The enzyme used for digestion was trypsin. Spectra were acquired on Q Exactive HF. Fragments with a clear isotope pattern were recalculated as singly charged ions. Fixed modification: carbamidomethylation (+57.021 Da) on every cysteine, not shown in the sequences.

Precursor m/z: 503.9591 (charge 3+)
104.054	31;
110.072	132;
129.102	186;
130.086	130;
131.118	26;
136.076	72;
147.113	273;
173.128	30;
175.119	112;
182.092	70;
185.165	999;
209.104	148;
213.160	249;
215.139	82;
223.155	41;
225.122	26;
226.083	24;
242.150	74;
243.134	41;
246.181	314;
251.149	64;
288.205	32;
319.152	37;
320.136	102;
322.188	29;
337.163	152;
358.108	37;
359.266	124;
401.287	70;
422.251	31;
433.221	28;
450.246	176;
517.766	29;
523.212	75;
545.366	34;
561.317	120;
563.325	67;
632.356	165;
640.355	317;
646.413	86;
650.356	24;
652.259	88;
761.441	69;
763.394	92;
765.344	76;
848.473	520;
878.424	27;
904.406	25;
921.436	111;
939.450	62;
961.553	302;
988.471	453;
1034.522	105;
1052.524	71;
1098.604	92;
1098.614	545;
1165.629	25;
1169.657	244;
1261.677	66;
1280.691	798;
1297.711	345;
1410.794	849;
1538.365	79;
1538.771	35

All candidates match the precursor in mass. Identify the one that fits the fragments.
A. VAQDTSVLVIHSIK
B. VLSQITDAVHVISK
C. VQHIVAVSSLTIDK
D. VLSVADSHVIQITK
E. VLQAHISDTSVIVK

Answer: E

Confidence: high
Annotated peaks:
110.072 → imm(H)
129.102 → y1-H2O
130.086 → y1-NH3
147.113 → y1
185.165 → a2
209.104 → int(AH)
213.160 → b2
223.155 → int(HI-CO)
242.150 → int(LQ)
246.181 → y2
251.149 → int(HI)
322.188 → int(AHI)
337.163 → int(QAH)
359.266 → y3
450.246 → int(LQAH)
517.766 → b10-H2O^2+
545.366 → y5
640.355 → y12-H2O^2+
646.413 → y6
761.441 → y7
848.473 → y8
961.553 → y9
1034.522 → b10-H2O
1098.614 → y10
1169.657 → y11
1280.691 → y12-NH3
1297.711 → y12
1410.794 → y13